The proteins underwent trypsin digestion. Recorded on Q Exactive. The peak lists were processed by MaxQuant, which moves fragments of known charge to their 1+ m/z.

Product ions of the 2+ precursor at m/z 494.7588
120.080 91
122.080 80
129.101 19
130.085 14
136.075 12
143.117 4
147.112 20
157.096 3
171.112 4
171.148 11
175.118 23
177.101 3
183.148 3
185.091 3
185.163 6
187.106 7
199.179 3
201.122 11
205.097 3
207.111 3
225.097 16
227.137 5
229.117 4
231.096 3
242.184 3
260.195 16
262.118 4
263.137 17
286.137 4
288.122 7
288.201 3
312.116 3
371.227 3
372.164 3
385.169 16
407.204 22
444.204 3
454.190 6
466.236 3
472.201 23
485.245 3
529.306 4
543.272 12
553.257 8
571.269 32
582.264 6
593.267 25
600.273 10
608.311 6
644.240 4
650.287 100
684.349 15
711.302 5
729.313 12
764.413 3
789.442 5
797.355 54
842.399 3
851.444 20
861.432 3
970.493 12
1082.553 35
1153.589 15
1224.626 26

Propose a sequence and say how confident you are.
HSFLDELK 0.99

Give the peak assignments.
147.112: y1 +K; 260.195: y2 +L; 764.413: y6; 851.444: y7 +S; 225.097: b2 +HS; 372.164: b3 +F; 485.245: b4 +L; 600.273: b5 +D; 729.313: b6 +E; 842.399: b7 +L; 129.101: y1-H2O; 130.085: y1-NH3; 242.184: y2-H2O; 371.227: y3-H2O; 582.264: b5-H2O; 711.302: b6-H2O; 120.080: imm. F

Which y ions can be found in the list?
y1, y2, y6 and y7.

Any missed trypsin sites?
Missed sites: 0.

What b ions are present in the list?
b2, b3, b4, b5, b6 and b7.